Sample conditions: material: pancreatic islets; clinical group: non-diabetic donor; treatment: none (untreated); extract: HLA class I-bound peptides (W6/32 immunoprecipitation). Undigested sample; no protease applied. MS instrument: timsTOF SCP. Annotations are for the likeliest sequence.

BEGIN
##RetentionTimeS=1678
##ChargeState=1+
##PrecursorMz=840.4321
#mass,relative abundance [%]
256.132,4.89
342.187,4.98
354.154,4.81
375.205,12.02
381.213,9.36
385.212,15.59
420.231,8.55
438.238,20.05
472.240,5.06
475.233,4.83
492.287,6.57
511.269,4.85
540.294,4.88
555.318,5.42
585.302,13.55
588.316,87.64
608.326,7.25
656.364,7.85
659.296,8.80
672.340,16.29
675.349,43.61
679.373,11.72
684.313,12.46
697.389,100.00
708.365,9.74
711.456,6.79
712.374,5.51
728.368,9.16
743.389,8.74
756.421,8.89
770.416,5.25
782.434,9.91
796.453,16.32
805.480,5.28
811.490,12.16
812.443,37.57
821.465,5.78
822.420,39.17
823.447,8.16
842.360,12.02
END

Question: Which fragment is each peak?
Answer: {"256.132": "b3", "381.213": "y3", "420.231": "y4-18", "438.238": "y4", "585.302": "y5", "588.316": "b6", "672.340": "y6", "675.349": "b7", "743.389": "y7", "822.420": "parent-18"}

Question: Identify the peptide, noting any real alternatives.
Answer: PASFGKSF
Posterior probability: 99%

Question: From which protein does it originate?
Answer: Multivesicular body subunit 12A (MVB12A, Q96EY5), residues 39 to 46.

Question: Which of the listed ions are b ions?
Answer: b3, b6 and b7.